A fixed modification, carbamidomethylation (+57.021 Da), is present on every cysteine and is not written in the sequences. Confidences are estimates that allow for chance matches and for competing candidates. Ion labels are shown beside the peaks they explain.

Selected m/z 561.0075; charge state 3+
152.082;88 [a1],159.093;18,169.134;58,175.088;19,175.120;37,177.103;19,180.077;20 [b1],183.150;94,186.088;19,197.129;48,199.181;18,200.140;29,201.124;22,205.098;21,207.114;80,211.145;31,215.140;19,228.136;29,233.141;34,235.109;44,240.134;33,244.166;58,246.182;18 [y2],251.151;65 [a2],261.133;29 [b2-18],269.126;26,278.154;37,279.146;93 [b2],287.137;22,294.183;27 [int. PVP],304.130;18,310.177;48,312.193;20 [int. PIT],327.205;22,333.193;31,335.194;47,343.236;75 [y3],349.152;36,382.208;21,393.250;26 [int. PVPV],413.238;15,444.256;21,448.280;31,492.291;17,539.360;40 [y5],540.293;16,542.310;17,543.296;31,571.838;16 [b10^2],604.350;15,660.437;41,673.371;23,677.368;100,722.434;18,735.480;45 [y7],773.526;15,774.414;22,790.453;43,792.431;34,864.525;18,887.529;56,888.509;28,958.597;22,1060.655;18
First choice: [+42.0106]-HVPITVEKPVPVPVK
Est. probability: 40%

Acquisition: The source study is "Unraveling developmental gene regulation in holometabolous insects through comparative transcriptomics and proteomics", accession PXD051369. Material from Bombyx mori was analysed. Experimental condition: material: whole animal; time: pupa, day 3 post-pupation; stage: pupa. Protease used: trypsin. Run on Orbitrap Exploris 480, fragmented with HCD.